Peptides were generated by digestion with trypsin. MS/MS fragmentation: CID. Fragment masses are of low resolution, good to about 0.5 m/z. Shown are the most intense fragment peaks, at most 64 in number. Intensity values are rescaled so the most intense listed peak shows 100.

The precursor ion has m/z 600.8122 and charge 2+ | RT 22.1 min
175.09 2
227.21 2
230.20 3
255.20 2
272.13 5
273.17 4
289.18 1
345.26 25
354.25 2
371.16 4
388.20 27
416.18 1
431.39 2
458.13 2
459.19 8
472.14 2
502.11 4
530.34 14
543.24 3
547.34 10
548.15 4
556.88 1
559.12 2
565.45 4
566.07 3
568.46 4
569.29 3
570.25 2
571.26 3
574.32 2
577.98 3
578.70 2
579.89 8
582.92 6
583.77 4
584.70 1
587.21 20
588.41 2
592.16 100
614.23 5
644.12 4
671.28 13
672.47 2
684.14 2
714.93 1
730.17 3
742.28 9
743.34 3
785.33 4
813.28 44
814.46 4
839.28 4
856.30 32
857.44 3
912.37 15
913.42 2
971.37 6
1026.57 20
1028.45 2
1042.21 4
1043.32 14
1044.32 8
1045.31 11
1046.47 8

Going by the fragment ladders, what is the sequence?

The precursor has m/z 600.8122 and charge 2+, which gives a neutral mass of 1199.610 Da.

Beginning at water plus a proton (19.018), read the y ions from the C-terminus:
y1 175.09: +156.07 = R
y3 388.20: +213.11 = a gap that could be G + R, or N + V
y5 614.23: +226.03 = a gap that could be E + P, or L/I + L/I
y6 671.28: +57.05 = G
y7 742.28: +71.00 = A
y8 856.30: +114.02 = N
Final y -> MH+: 344.32 = D with the terminal +229.16

b ladder from the N-terminus, baseline proton = 1.007:
b1 345.26: +344.25 = D with the terminal +229.16
b2 459.19: +113.93 = N
b3 530.34: +71.15 = A
b4 587.21: +56.87 = G
b6 813.28: +226.07 = a gap that could be E + P, or L/I + L/I
b7 912.37: +99.09 = V
b8 1026.57: +114.20 = N
End of the b ladder to MH+ - H2O: 156.04 = R

These steps get as far as (tmt)-DNAG(226.07 Da)VNR, leaving the gaps open.

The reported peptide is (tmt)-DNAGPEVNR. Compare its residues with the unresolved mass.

The gap of 226.07 is PE, calculated 226.095.
Calculated mass 1199.610 Da; observed 1199.610 Da.

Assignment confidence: 99%
Peak assignments:
175.09  y_1
272.13  y_2-NH3
345.26  b_1
371.16  y_3-NH3
388.20  y_3
459.19  b_2
502.11  a_3
530.34  b_3
587.21  b_4
592.16  parent-H2O++
614.23  y_5
671.28  y_6
672.47  y_6 13C
742.28  y_7
743.34  y_7 13C
785.33  a_6
813.28  b_6
814.46  b_6 13C
839.28  y_8-NH3
856.30  y_8
857.44  y_8 13C
912.37  b_7
913.42  b_7 13C
1026.57  b_8